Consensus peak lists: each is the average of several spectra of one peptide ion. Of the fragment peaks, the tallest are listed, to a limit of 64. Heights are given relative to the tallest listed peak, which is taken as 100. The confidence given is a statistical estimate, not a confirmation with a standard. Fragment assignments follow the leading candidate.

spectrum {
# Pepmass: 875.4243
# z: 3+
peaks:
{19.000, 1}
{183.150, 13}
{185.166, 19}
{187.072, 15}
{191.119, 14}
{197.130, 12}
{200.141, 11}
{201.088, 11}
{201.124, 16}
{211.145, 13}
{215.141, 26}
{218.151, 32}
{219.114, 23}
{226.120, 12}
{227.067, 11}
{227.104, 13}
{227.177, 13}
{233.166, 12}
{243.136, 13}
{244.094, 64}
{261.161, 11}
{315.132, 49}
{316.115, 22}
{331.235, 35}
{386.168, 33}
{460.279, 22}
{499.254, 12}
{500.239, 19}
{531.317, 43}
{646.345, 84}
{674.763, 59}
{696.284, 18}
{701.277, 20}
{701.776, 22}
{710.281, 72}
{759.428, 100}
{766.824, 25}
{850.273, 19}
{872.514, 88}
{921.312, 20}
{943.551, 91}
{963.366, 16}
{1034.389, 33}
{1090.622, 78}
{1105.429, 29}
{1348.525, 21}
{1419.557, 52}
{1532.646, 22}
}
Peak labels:
187.072: internal DA
191.119: internal FA-28
200.141: y2-18
201.088: internal AE
201.124: y2-17
215.141: internal EL-28
218.151: y2
219.114: internal FA
227.067: b2-17
227.177: internal LL
233.166: internal LF-28
243.136: internal EL
244.094: b2
261.161: internal LF
315.132: b3
316.115: internal DAE
331.235: y3
386.168: b4
460.279: y4
499.254: b5
531.317: y5
646.345: y6
759.428: y7
872.514: y8
943.551: y9
1090.622: y10
Likeliest peptide: DQAAIDASCKECDALFALLDAELAK
Estimated confidence: 99%
PTMs: none | Formula: C112H182N28O40S2 | Monoisotopic mass: 2623.2510 Da | Explained intensity: 64% | Source protein: Glutathione S-transferase GstB (gstB, P0ACA7) | Protein positions: 126-150 | Organism: Escherichia coli | Order not shown by the fragments: D1-Q2, D6-L15, A24-K25

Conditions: The sample is from Escherichia coli. Acquired with HCD fragmentation.